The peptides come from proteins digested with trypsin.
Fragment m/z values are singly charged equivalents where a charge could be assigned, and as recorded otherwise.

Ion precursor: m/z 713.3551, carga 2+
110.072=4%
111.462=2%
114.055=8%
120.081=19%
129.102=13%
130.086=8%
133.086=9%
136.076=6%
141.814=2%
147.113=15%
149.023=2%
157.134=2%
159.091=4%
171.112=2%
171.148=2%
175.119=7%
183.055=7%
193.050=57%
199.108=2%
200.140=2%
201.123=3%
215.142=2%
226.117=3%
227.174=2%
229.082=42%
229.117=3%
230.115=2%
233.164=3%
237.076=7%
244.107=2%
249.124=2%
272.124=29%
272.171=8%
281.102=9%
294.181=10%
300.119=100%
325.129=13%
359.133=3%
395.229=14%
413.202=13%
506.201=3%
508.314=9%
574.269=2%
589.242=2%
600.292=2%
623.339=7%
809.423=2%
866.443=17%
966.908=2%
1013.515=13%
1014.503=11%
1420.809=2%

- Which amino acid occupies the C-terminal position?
  Lysine, K.

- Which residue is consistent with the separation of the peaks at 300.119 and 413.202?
  The match is leucine or isoleucine (L/I): gap 113.083, residue mass 113.084.

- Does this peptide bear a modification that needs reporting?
  Yes, record acetylation on the N-terminus.

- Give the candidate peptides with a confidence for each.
  (ac)-ADALFGWDLTFK
Assignment confidence: very high, 99%

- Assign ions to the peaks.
  b1 = 114.055 | Imm-F = 120.081 | y1-H2O = 129.102 | y1-NH3 = 130.086 | y1 = 147.113 | Imm-W = 159.091 | int DL-CO = 201.123 | b2 = 229.082 | int DL = 229.117 | int GW = 244.107 | int TF = 249.124 | a3 = 272.124 | y2 = 294.181 | b3 = 300.119 | int GWD = 359.133 | y3 = 395.229 | b4 = 413.202 | int FGWD = 506.201 | y4 = 508.314 | y5 = 623.339 | y6 = 809.423 | y7 = 866.443 | y8 = 1013.515

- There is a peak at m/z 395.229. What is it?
  Peak m/z 395.229 -> y3: the last 3 residues (TFK), charge 1+.

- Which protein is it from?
  Proteasome inhibitor PI31 subunit (LOC118282034, A0A2H1WYP4, Spodoptera frugiperda), residues 2 to 13.

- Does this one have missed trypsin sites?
  None were missed.